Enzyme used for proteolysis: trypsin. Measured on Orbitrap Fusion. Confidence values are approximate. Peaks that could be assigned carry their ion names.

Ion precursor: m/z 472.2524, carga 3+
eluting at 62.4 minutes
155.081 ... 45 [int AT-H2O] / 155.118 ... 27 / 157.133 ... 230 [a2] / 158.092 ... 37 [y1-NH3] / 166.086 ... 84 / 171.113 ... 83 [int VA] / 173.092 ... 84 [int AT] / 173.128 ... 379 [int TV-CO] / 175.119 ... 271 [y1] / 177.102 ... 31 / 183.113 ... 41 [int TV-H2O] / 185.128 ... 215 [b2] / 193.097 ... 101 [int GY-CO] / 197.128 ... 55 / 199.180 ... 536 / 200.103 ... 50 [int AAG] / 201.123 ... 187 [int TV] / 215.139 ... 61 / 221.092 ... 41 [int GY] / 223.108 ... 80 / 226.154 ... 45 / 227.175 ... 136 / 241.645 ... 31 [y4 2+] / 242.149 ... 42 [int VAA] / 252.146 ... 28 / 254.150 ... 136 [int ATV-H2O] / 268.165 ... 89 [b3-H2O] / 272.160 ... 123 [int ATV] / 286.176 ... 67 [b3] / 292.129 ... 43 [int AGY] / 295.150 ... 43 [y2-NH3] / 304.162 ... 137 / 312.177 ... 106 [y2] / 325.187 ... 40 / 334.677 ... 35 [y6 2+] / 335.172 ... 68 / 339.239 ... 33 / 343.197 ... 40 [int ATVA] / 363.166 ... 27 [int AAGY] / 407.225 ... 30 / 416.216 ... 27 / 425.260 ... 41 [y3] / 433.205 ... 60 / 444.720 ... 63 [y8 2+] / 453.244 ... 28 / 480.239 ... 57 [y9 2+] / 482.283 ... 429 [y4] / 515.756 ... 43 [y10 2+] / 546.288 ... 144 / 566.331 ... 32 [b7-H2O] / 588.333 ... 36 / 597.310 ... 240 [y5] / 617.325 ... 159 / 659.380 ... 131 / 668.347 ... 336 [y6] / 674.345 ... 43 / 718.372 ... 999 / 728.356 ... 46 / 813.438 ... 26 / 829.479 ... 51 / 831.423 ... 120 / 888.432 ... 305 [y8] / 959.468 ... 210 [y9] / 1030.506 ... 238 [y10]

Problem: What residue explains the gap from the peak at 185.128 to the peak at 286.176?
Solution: The gap comes to 101.048. The residue that fits is threonine (T), residue mass 101.048.

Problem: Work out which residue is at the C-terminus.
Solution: Arginine, i.e. R.

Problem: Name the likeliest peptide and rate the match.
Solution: {"IATVAAGYADGLHR": "99%"}

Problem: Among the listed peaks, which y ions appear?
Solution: y1, y2, y3, y4, y5, y6, y8, y9 and y10.

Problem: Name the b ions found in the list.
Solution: b2 and b3.